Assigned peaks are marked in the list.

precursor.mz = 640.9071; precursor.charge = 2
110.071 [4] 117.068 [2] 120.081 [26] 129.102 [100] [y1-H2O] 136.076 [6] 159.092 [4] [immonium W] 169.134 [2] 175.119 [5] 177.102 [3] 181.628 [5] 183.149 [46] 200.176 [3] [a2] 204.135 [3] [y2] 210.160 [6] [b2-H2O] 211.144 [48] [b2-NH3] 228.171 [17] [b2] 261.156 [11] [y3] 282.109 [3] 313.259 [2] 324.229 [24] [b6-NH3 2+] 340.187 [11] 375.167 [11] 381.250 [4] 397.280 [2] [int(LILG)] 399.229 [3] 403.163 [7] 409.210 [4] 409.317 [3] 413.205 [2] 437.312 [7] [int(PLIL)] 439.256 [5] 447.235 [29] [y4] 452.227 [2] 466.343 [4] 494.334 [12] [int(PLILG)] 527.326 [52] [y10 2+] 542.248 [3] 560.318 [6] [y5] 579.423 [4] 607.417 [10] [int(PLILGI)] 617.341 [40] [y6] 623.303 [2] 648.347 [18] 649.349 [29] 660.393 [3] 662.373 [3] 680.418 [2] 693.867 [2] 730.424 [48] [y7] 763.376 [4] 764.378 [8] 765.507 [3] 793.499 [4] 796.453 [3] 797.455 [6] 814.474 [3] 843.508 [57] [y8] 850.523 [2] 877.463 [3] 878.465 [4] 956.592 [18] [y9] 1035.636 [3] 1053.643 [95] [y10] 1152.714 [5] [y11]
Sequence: KVPLILGIWGGK, almost certain, 99%
Modified residues: none
Molecular formula: C63H105N15O13
Monoisotopic mass: 1279.8016 Da
Mass error: -1.5 ppm
Observed mass: 1279.800 Da
Peptide ends: one end was not made by the enzyme
Residues the ladder does not order: G11-K12

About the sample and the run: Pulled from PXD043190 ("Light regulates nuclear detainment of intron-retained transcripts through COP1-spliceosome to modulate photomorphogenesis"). Origin (species): Arabidopsis thaliana. The sample: genotype: DCS3 overexpression (HA tag); treatment: immunoprecipitation bait DCS3 (HA tag). Protease: trypsin. The instrument was Orbitrap Fusion, and the fragmentation method was HCD.